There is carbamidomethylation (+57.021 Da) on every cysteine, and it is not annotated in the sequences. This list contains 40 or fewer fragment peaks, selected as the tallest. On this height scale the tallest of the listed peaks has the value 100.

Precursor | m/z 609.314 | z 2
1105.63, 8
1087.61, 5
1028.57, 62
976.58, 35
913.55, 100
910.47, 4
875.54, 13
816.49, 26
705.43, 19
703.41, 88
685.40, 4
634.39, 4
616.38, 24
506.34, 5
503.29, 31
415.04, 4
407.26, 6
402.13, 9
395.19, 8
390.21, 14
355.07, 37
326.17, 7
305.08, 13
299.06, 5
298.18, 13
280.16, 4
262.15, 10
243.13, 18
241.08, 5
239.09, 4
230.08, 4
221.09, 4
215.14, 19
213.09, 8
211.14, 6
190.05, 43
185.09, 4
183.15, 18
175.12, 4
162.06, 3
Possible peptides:
#1 (+42.01)-M(+15.99)DPISILQSR [0.99]
Chemical formula: C51H88N14O18S
Calculated mass: 1216.6122 Da
Share of listed intensity explained: 71%
Bond coverage: 9 of 9
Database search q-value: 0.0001
Residues whose order the peaks leave open: none
Fragment matches: a1+ = 162.06; y1+ = 175.12; internal PI-CO = 183.15; internal DP-CO = 185.09; b1+ = 190.05; internal PI = 211.14; internal DP = 213.09; b2-CH4SO+ = 241.08; y2+ = 262.15; internal PIS-H2O = 280.16; internal PIS = 298.18; b2+ = 305.08; internal DPI = 326.17; y3+ = 390.21; b3+ = 402.13; y4+ = 503.29; y5+ = 616.38; y6-H2O+ = 685.40; y6+ = 703.41; y7+ = 816.49; y8+ = 913.55; y9+ = 1028.57

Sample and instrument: Species listed for the study: Spodoptera frugiperda and Trichoplusia ni. Experimental condition: strain: High Five; material: cells; extract: tryptic peptides, high pH reversed-phase prefractionated; method: MaxQuant Andromeda peak list, HCD FTMS. Cleaved with trypsin. Multiply charged fragments may be listed at their singly charged m/z, since the data were charge-deconvoluted.